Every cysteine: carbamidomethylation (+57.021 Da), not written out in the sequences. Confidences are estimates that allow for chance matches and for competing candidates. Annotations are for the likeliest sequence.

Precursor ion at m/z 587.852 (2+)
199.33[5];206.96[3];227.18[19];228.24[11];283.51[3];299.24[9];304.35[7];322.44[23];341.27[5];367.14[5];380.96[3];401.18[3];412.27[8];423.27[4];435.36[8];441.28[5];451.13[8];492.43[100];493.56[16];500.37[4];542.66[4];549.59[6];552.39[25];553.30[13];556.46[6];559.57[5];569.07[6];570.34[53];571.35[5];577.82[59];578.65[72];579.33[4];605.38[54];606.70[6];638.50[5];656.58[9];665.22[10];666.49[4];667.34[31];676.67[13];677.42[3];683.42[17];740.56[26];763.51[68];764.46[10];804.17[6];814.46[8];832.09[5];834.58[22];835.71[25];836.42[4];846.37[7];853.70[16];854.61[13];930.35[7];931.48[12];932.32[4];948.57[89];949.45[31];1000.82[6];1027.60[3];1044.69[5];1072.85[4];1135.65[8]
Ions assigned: a2+ at 199.33, b2+ at 227.18, y2-H2O+ at 304.35, y2+ at 322.44, b3+ at 341.27, b4+ at 412.27, y3+ at 435.36, y4+ at 492.43, y4+ isotope at 493.56, b6-H2O+ at 552.39, b6+ at 570.34, b6+ isotope at 571.35, prec-H2O++ at 578.65, y5+ at 605.38, b7-NH3+ at 666.49, y6+ at 676.67, b7+ at 683.42, b8+ at 740.56, y7+ at 763.51, y7+ isotope at 764.46, y8+ at 834.58, b9-H2O+ at 835.71, b9-NH3+ at 836.42, b9+ at 853.70, y9-NH3+ at 931.48, y9-NH3+ isotope at 932.32, y9+ at 948.57, y9+ isotope at 949.45, b10+ at 1000.82, y10-NH3+ at 1044.69
Possible peptides: {"IINASAIGLFR": "firm"}
Monoisotopic mass: 1173.6870 Da | Share of listed intensity explained: 73% | Order taken from the database: none

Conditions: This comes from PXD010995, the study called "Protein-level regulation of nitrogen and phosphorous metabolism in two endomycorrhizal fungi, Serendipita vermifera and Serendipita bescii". Material from Serendipita vermifera MAFF 305830 was analysed. Sample details: method: 2D LC-MS/MS, LTQ Orbitrap. The protease used was trypsin. Fragment masses are of low resolution, good to about 0.5 m/z.